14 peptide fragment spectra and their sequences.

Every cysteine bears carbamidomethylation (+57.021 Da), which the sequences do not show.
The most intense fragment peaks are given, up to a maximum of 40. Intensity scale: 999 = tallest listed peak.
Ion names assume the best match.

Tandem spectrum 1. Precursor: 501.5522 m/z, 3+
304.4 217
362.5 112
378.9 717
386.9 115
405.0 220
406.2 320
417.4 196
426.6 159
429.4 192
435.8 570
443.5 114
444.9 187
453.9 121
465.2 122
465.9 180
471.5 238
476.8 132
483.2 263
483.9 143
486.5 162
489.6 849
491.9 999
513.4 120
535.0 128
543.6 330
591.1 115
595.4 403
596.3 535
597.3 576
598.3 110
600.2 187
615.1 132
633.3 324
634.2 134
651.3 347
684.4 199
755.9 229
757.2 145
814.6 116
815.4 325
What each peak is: 304.4 y2, 362.5 b7-H2O^2+, 417.4 y3, 435.8 b8^2+, 453.9 y8^2+, 535.0 b10-H2O^2+, 543.6 b10^2+, 597.3 b5, 598.3 b5 M+1, 600.2 b11^2+, 633.3 y5, 684.4 b6
Sequence: VHCAESGEESLER
Confidence in the match: fairly high
Lower-ranked matches: none in contention
Calculated monoisotopic mass: 1501.6467 Da; Explained intensity: 28%; Cleavages seen: 5 of 12

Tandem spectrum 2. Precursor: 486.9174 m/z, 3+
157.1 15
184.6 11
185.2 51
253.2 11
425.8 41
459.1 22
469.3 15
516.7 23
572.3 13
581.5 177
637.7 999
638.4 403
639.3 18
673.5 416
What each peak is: 185.2 b2, 425.8 y10^3+, 459.1 y7^2+, 516.7 y8^2+, 581.5 y9^2+, 637.7 y10^2+, 673.5 y11^2+
Sequence: IAIEDEIEDQRK
Confidence in the match: fairly high
Lower-ranked matches: none in contention
Calculated monoisotopic mass: 1457.7362 Da; Explained intensity: 78%; Cleavages seen: 5 of 11

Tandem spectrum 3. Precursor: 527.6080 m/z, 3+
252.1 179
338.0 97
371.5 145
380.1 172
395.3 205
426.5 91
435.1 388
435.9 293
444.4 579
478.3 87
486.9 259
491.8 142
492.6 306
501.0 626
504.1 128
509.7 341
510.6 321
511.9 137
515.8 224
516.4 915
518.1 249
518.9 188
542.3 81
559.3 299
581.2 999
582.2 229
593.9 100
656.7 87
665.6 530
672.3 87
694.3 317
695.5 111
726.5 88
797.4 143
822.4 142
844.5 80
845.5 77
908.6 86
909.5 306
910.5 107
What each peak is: 252.1 b2, 338.0 y2, 380.1 b7^2+, 395.3 y3, 444.4 b8^2+, 491.8 b9-H2O^2+, 501.0 b9^2+, 542.3 b5-NH3, 559.3 b5, 581.2 y5, 582.2 y5 M+1, 593.9 b11^2+, 665.6 y12^2+, 672.3 b6, 694.3 y6, 695.5 y6 M+1, 822.4 y7, 909.5 y8, 910.5 y8 M+1
Sequence: NHAVHISQIGEGYR
Confidence in the match: high
Lower-ranked matches: none in contention
Calculated monoisotopic mass: 1579.7855 Da; Explained intensity: 53%; Cleavages seen: 8 of 13

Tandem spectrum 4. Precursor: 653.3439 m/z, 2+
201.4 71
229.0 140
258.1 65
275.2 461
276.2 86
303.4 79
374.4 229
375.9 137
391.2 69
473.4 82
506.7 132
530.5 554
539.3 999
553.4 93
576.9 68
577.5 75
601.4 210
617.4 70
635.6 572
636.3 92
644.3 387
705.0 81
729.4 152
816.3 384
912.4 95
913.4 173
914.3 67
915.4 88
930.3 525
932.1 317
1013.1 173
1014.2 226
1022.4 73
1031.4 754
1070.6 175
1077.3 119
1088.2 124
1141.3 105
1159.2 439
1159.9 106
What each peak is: 229.0 b2, 258.1 y3-NH3, 275.2 y3, 375.9 b3, 473.4 y5, 539.3 y10^2+, 576.9 b5, 601.4 y6, 644.3 prec-H2O^2+, 705.0 b6, 729.4 y7, 816.3 y8, 912.4 y9-H2O, 913.4 y9-NH3, 915.4 b8-NH3, 930.3 y9, 932.1 b8, 1014.2 b9-NH3, 1031.4 b9, 1070.6 b10-H2O, 1077.3 y10, 1088.2 b10, 1141.3 b11-H2O, 1159.2 b11
Sequence: DLFNSQQVVGAK
Confidence in the match: high
Lower-ranked matches: none in contention
Calculated monoisotopic mass: 1304.6725 Da; Explained intensity: 71%; Cleavages seen: 10 of 11

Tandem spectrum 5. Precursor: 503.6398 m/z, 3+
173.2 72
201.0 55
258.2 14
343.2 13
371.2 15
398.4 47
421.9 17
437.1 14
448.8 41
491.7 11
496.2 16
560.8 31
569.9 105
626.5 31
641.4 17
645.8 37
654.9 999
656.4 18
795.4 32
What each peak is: 173.2 a2, 201.0 b2, 371.2 b4, 398.4 y7^2+, 448.8 y8^2+, 560.8 y10-H2O^2+, 569.9 y10^2+, 626.5 y11^2+, 645.8 y12-H2O^2+, 654.9 y12^2+, 795.4 y7
Sequence: SLGLELTPLHTSIK
Confidence in the match: fairly high
Lower-ranked matches: none in contention
Calculated monoisotopic mass: 1507.8610 Da; Explained intensity: 93%; Cleavages seen: 5 of 13

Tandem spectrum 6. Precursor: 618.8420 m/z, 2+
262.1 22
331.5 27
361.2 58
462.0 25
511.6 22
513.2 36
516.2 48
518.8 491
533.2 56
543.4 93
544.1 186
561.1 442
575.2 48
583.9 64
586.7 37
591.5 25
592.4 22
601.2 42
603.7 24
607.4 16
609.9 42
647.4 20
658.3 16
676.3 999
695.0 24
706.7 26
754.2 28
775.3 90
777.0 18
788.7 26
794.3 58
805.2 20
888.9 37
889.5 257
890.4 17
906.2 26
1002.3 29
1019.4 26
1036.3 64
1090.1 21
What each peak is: 462.0 b4, 518.8 y9^2+, 533.2 a5, 543.4 b5-H2O, 544.1 b5-NH3, 561.1 b5, 575.2 y10^2+, 609.9 prec-H2O^2+, 676.3 y6, 775.3 y7, 805.2 b7, 889.5 y8, 890.4 y8 M+1, 906.2 b8, 1002.3 b9-NH3, 1036.3 y9
Sequence: SLM[+15.9949]NVPFTLAK
Confidence in the match: high
Lower-ranked matches: none in contention
Calculated monoisotopic mass: 1235.6584 Da; Explained intensity: 80%; Cleavages seen: 7 of 10

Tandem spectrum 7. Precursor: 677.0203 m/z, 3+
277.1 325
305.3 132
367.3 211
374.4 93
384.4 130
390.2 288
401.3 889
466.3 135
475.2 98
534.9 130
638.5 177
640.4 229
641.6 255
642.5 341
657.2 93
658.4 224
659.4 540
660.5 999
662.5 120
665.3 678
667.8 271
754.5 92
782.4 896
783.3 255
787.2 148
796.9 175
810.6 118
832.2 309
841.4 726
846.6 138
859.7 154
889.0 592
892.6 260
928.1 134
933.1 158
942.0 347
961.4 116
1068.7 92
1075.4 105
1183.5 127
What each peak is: 367.3 b3, 466.3 b4, 534.9 y11^2+, 638.5 b13^2+, 640.4 y6, 662.5 b6, 754.5 y7, 782.4 y16^2+, 832.2 y17^2+, 841.4 y8, 846.6 b8, 889.0 y18^2+, 892.6 b18^2+, 933.1 b19-H2O^2+, 942.0 b19^2+, 961.4 b9, 1068.7 y11, 1075.4 b11, 1183.5 y12
Sequence: DHNVPVIADGGISNSGHIVK
Confidence in the match: high
Lower-ranked matches: none in contention
Calculated monoisotopic mass: 2028.0389 Da; Explained intensity: 44%; Cleavages seen: 12 of 19

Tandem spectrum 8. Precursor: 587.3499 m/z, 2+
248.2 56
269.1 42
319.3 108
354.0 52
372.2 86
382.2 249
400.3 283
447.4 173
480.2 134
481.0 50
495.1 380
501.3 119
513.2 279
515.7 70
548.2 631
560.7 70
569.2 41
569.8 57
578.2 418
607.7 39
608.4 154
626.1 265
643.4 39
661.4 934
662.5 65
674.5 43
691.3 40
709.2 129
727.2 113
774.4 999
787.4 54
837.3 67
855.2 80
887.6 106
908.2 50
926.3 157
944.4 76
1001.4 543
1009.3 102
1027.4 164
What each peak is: 248.2 y2, 269.1 b4-H2O, 319.3 y3, 372.2 a5, 382.2 b5-H2O, 400.3 b5, 447.4 y4, 495.1 b6-H2O, 501.3 y10^2+, 513.2 b6, 548.2 y5, 578.2 prec-H2O^2+, 608.4 b7-H2O, 626.1 b7, 643.4 y6-H2O, 661.4 y6, 662.5 y6 M+1, 709.2 b8-H2O, 727.2 b8, 774.4 y7, 837.3 b9-H2O, 855.2 b9, 887.6 y8, 926.3 b10, 944.4 y9, 1001.4 y10, 1009.3 b11-H2O, 1027.4 b11
Sequence: TAGGLLLTQATK
Confidence in the match: high
Lower-ranked matches: none in contention
Calculated monoisotopic mass: 1172.6765 Da; Explained intensity: 91%; Cleavages seen: 10 of 11

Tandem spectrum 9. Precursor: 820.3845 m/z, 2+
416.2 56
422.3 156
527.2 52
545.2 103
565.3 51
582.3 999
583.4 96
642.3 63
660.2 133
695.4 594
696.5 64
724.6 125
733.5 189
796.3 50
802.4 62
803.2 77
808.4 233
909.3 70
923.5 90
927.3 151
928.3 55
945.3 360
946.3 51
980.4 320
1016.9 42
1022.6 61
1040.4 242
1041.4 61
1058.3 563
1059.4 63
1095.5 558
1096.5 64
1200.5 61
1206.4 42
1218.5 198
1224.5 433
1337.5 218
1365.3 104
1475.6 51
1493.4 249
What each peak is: 416.2 b4, 422.3 y3, 527.2 b5-H2O, 545.2 b5, 565.3 y4-NH3, 582.3 y4, 583.4 y4 M+1, 642.3 b6-H2O, 660.2 b6, 695.4 y5, 696.5 y5 M+1, 724.6 y12-H2O^2+, 733.5 y12^2+, 808.4 y6, 923.5 y7, 927.3 b9-H2O, 945.3 b9, 946.3 b9 M+1, 980.4 y8, 1040.4 b10-H2O, 1058.3 b10, 1059.4 b10 M+1, 1095.5 y9, 1096.5 y9 M+1, 1200.5 b11-H2O, 1206.4 y10-H2O, 1218.5 b11, 1224.5 y10, 1337.5 y11, 1365.3 b12, 1475.6 b13-H2O, 1493.4 b13
Sequence: SSQLEDGDIICFQK
Confidence in the match: high
Lower-ranked matches: none in contention
Calculated monoisotopic mass: 1638.7559 Da; Explained intensity: 93%; Cleavages seen: 12 of 13

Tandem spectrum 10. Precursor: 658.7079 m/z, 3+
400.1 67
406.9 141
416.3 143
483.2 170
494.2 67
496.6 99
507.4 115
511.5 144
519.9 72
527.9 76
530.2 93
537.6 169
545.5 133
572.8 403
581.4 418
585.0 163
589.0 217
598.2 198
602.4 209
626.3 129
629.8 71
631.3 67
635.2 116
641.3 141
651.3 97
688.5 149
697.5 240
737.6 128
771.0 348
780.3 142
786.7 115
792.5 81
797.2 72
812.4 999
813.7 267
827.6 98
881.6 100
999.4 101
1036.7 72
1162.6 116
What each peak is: 406.9 y7^2+, 416.3 y3, 572.8 b12-H2O^2+, 581.4 b5, 589.0 y11-H2O^2+, 598.2 y11^2+, 602.4 y5, 626.3 y12^2+, 688.5 y14-H2O^2+, 697.5 y14^2+ or y6-H2O, 771.0 y15^2+, 780.3 b8, 812.4 y7, 1162.6 b12
Sequence: GVYNFAAGPATLPLSVLQR
Confidence in the match: fairly high
Lower-ranked matches: none in contention
Calculated monoisotopic mass: 1973.0734 Da; Explained intensity: 57%; Cleavages seen: 7 of 18

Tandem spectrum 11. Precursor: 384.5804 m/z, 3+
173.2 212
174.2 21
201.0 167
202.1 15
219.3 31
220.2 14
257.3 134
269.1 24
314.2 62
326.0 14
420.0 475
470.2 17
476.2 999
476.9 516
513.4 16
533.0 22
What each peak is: 173.2 a2, 201.0 b2, 257.3 y4^2+, 314.2 b3, 420.0 y7^2+, 476.2 y8^2+, 533.0 y9^2+
Sequence: SLLPLDLRPK
Confidence in the match: fairly high
Lower-ranked matches: none in contention
Calculated monoisotopic mass: 1150.7074 Da; Explained intensity: 76%; Cleavages seen: 4 of 9

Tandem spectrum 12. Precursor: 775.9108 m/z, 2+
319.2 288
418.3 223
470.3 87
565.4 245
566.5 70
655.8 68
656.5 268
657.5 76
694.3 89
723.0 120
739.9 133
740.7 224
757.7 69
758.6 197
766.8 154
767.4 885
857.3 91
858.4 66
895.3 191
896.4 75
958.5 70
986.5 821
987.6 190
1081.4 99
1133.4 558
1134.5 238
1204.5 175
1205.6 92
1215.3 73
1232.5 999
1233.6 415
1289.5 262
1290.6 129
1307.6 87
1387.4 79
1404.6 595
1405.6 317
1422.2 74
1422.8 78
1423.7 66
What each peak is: 319.2 y3, 418.3 y4, 470.3 b4, 565.4 y5, 566.5 y5 M+1, 656.5 b6, 657.5 b6 M+1, 694.3 y6, 766.8 prec-H2O^2+, 857.3 b8, 895.3 y8, 896.4 y8 M+1, 958.5 a9, 986.5 b9, 987.6 b9 M+1, 1081.4 y10, 1133.4 b10, 1134.5 b10 M+1, 1204.5 a11, 1232.5 b11, 1233.6 b11 M+1, 1289.5 b12, 1307.6 y12, 1404.6 b13, 1405.6 b13 M+1
Sequence: RSLLGESNEFVGDK
Confidence in the match: high
Lower-ranked matches: none in contention
Calculated monoisotopic mass: 1549.7736 Da; Explained intensity: 74%; Cleavages seen: 9 of 13

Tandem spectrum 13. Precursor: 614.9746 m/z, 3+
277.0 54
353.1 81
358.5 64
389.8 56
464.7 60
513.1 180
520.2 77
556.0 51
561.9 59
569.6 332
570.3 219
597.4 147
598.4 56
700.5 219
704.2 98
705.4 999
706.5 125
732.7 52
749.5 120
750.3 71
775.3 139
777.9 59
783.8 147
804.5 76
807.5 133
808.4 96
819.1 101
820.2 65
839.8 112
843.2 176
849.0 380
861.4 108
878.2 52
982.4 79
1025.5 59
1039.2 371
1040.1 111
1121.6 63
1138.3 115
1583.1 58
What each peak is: 277.0 b2, 353.1 y6^2+, 513.1 y9^2+, 520.2 b9^2+, 569.6 b10^2+, 570.3 y10^2+, 704.2 b6, 705.4 y6, 706.5 y6 M+1, 775.3 y14-NH3^2+ or y14-H2O^2+, 783.8 y14^2+, 804.5 y7, 819.1 b7, 820.2 b7 M+1, 839.8 b15-H2O^2+, 849.0 b15^2+, 861.4 y8, 982.4 b8, 1039.2 b9, 1040.1 b9 M+1, 1138.3 b10
Sequence: LYISNLDYGVSNEDIK
Confidence in the match: fairly high
Lower-ranked matches: none in contention
Calculated monoisotopic mass: 1841.9047 Da; Explained intensity: 71%; Cleavages seen: 7 of 15

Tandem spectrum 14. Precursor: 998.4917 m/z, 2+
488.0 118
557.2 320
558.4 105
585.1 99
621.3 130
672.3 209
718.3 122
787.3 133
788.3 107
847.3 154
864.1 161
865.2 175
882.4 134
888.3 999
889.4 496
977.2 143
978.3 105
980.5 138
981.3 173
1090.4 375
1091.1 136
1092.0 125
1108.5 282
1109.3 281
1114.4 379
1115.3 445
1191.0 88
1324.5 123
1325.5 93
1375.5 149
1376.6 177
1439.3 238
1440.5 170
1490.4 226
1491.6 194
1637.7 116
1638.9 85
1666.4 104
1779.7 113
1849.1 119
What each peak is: 488.0 b5-H2O, 557.2 y5, 621.3 b6, 672.3 y6, 718.3 b7-NH3, 787.3 y7, 864.1 b8-H2O, 865.2 b8-NH3, 882.4 b8, 888.3 y8, 889.4 y8 M+1, 977.2 b9-H2O, 1090.4 b10-H2O, 1108.5 b10, 1114.4 y10, 1324.5 b12, 1325.5 b12 M+1, 1375.5 y12, 1439.3 b13, 1440.5 b13 M+1, 1490.4 y13, 1637.7 y14, 1638.9 y14 M+1
Sequence: SGTLFDNFLITDDPELAK
Confidence in the match: fairly high
Lower-ranked matches: none in contention
Calculated monoisotopic mass: 1994.9837 Da; Explained intensity: 67%; Cleavages seen: 8 of 17

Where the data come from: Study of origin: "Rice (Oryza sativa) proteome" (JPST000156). The sample under study is from Oryza sativa. Enzymatic digestion was performed using trypsin. The instrument used was LTQ Orbitrap. Fragments were measured at unit resolution, so match them within 0.5 m/z.